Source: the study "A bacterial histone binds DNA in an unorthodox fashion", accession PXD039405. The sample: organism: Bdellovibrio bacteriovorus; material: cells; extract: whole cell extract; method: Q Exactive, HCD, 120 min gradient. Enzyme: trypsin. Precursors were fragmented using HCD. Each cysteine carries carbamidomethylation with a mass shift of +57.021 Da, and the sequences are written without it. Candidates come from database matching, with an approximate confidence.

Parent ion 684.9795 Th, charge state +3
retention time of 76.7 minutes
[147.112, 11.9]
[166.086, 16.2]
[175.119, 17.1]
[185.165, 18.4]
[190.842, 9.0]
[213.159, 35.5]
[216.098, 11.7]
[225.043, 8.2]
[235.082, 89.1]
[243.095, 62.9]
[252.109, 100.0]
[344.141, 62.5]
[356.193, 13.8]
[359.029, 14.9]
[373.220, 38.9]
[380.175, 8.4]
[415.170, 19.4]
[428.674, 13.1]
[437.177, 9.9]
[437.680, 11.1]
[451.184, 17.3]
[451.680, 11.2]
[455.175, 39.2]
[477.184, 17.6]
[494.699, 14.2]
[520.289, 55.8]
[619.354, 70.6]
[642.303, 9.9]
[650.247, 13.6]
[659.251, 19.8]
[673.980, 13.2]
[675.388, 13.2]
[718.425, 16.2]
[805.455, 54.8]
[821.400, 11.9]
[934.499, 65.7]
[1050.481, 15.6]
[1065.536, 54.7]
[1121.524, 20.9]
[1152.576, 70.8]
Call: NHYYEGHSMESVVFPTR
ID confidence: 0.99
Molecular formula: C91H129N25O28S
Precursor error: +0.3 ppm
Bonds covered: 11 of 16
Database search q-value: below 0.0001
Annotation: 175.119 -> y1, 235.082 -> b2-NH3, 252.109 -> b2, 356.193 -> y3-NH3, 373.220 -> y3, 415.170 -> b3, 451.184 -> b7(2+), 494.699 -> b8(2+), 520.289 -> y4, 619.354 -> y5, 659.251 -> b11-H2O(2+), 718.425 -> y6, 805.455 -> y7, 934.499 -> y8, 1065.536 -> y9, 1152.576 -> y10